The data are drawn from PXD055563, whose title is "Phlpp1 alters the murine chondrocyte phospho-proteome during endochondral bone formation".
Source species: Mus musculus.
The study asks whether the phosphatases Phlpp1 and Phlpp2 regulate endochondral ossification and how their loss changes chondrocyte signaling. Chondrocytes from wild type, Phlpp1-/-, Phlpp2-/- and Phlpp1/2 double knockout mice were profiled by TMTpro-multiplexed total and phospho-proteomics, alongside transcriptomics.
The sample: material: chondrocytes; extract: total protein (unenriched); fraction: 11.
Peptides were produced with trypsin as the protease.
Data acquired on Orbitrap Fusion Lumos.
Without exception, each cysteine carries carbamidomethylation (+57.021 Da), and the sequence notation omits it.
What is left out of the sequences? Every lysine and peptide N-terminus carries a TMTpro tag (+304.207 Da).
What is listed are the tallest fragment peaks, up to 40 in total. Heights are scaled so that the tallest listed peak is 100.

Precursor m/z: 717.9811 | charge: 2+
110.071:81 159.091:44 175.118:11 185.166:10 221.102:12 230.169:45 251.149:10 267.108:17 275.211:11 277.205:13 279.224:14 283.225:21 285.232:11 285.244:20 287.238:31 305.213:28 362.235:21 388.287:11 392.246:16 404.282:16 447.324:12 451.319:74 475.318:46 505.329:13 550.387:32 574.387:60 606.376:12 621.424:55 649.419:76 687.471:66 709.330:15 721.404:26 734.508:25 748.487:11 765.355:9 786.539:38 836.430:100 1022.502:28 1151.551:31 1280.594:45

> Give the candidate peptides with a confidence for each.
GLVLVPTK (confident)

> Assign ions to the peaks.
y1 (451.319); y3 (649.419); y4 (748.487); b1 (362.235); b2 (475.318); b3 (574.387); b4 (687.471); b5 (786.539); a2 (447.324); whole tag (305.213)